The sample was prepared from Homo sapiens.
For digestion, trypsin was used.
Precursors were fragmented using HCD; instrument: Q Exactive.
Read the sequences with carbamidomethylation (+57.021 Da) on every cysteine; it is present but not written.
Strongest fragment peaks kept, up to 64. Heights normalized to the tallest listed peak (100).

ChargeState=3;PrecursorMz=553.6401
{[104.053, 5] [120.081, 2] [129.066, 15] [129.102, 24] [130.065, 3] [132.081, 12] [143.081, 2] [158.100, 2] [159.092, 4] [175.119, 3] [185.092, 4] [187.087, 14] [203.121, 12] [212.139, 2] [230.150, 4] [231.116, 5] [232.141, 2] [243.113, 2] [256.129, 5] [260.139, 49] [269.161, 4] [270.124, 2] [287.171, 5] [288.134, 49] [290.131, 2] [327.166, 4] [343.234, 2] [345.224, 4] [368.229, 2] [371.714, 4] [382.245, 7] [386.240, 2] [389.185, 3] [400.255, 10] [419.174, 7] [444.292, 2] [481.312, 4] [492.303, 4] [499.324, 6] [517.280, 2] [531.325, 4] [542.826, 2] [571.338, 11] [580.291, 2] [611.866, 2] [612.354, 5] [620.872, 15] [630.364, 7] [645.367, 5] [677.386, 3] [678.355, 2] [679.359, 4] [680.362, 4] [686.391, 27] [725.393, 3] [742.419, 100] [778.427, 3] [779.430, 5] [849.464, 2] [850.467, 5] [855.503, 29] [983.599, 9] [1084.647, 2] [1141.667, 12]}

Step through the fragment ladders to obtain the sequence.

From precursor m/z 553.6401 and charge 3+, the neutral mass comes to 1657.898 Da.

From the C-terminus, the y series, with water plus one proton (19.018) as its origin:
y1 175.119: +156.101 = R
y2 232.141: +57.022 = G
y3 345.224: +113.083 = L/I
y4 444.292: +99.068 = V
y5 531.325: +87.033 = S
y6 645.367: +114.042 = N
y7 742.419: +97.052 = P
y8 855.503: +113.084 = L/I
y9 983.599: +128.096 = K
y10 1084.647: +101.048 = T
y11 1141.667: +57.020 = G
End of the y ladder to MH+: 517.24 = a gap that this step does not resolve

For the b series, read from the N-terminus and start from a proton (1.007):
b2 288.134: +287.127 = perhaps M + R, or T + W (order unknown)
b3 419.174: +131.040 = M

The complement of y 1141.667 lies 99.07 from b 419.174: V

These singly charged ions give only part of the sequence: (287.127 Da)MVGTKLPNSVLGR. L = Leu or Ile.

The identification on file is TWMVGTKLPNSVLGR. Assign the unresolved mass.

TW accounts for the 287.127 gap (calc. 287.127).
Calculated mass 1657.897 Da; observed 1657.898 Da.

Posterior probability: 0.99
Explained peaks:
  104.053 imm M
  159.092 imm W
  175.119 y1
  203.121 int(MV-CO)
  212.139 int(TK-H2O)
  230.150 int(TK)
  231.116 int(MV)
  232.141 y2
  260.139 a2
  269.161 int(GTK-H2O)
  270.124 b2-H2O
  287.171 int(GTK)
  288.134 b2
  343.234 int(TKL)
  345.224 y3
  371.714 y7(2+)
  386.240 int(VGTK)
  389.185 int(MVGT)
  400.255 int(GTKL)
  419.174 b3
  444.292 y4
  492.303 y9(2+)
  531.325 y5
  542.826 y10(2+)
  571.338 y11(2+)
  611.866 y12-H2O(2+)
  612.354 y12-NH3(2+)
  620.872 y12(2+)
  645.367 y6
  677.386 y13-H2O(2+)
  686.391 y13(2+)
  725.393 y7-NH3
  742.419 y7
  779.430 y14(2+)
  855.503 y8
  983.599 y9
  1084.647 y10
  1141.667 y11